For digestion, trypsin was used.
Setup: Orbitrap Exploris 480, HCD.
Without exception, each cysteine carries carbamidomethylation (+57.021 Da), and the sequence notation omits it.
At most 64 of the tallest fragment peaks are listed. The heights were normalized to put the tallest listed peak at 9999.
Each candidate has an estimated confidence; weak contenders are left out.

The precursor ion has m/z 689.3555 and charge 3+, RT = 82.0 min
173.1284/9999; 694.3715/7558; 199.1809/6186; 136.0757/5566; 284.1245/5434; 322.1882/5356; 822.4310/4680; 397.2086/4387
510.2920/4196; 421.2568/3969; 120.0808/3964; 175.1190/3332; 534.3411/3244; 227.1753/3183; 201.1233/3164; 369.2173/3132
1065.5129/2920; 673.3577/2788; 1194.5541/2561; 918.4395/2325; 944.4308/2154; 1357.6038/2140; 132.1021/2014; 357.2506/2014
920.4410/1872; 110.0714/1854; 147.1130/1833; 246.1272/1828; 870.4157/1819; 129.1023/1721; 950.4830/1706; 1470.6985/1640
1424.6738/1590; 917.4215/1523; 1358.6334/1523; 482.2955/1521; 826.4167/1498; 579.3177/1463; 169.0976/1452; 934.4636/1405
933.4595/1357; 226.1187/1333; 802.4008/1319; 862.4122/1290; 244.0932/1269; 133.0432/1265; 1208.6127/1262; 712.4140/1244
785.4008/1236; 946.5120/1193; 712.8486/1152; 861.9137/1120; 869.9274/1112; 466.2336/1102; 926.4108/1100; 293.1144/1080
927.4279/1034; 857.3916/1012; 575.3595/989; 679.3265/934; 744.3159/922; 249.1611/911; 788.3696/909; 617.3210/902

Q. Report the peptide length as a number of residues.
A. A total of 19 residues.

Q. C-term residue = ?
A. K (lysine).

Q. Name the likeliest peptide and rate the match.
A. LLTSGGLSEDFSFHFAPLK (prob. 0.90)

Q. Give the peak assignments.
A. 110.0714 imm H | 120.0808 imm F | 129.1023 y1-H2O | 147.1130 y1 | 199.1809 a2 | 227.1753 b2 | 357.2506 y3 | 575.3595 y5 | 712.4140 y6 | 712.8486 y12²⁺ | 826.4167 y15²⁺ | 869.9274 y16²⁺ | 920.4410 y17²⁺ | 946.5120 y8 | 1208.6127 y10 | 1424.6738 y12

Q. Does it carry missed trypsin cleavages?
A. No missed cleavages.

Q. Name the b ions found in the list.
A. b2.

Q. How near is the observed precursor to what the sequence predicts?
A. Calculation gives m/z 689.3580, hence an error of -3.6 ppm.

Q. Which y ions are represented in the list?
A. y1, y3, y5, y6, y8, y10, y12, y15, y16 and y17.